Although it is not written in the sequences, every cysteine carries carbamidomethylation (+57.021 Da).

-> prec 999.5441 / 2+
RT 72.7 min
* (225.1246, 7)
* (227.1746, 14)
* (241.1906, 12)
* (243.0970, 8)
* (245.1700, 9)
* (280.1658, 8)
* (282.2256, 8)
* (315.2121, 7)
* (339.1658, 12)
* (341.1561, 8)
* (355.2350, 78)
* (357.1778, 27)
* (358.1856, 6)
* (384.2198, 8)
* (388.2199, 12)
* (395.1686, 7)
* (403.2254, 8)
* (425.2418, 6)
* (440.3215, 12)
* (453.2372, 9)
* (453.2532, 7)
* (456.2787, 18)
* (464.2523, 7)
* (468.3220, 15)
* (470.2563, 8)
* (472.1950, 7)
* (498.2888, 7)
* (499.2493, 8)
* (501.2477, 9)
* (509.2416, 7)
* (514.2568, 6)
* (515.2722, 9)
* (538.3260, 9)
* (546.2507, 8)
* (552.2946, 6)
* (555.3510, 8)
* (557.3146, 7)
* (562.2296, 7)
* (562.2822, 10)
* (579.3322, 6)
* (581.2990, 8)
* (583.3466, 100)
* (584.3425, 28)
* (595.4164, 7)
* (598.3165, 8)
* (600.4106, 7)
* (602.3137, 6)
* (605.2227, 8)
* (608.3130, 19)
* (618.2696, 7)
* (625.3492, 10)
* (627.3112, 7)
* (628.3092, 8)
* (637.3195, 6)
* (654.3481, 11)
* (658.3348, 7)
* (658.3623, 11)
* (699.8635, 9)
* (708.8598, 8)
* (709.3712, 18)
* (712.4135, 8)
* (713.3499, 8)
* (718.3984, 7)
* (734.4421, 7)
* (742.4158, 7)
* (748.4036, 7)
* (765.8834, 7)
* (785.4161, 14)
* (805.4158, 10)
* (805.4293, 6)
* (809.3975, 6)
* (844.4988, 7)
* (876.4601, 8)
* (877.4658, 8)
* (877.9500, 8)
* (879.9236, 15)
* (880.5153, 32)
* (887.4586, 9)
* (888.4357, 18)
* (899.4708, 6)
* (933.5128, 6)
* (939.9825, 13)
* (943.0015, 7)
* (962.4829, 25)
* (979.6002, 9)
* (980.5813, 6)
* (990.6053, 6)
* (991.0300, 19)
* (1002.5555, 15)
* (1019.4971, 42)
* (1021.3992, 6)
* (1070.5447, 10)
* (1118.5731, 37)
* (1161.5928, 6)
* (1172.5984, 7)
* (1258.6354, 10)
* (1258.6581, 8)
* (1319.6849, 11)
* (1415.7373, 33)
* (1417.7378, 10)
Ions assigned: 388.22 is y4; 962.48 is y10; 1019.50 is y11; 1118.57 is y12; 1415.74 is y15; 765.88 is y16++; 943.00 is y19++; 227.17 is b2; 355.24 is b3; 468.32 is b4; 583.35 is b5; 880.52 is b8; 584.34 is y6-H2O; 501.25 is y11-H2O++; 699.86 is y15-NH3++; 877.95 is y18-NH3++; 440.32 is a4; 555.35 is a5; 991.03 is prec-NH3++; 357.18 is int. QLD
Possible sequences: {"LLQLDPTVVGSASDTLGSPK": "very likely, 90%"}
Precursor error: +2.8 ppm; Order not shown by the fragments: P6-V8, S11-L16, G17-K20

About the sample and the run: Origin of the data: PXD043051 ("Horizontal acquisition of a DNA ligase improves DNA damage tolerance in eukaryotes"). The material is from Adineta vaga. Protease: trypsin. Acquisition instrument: timsTOF Pro.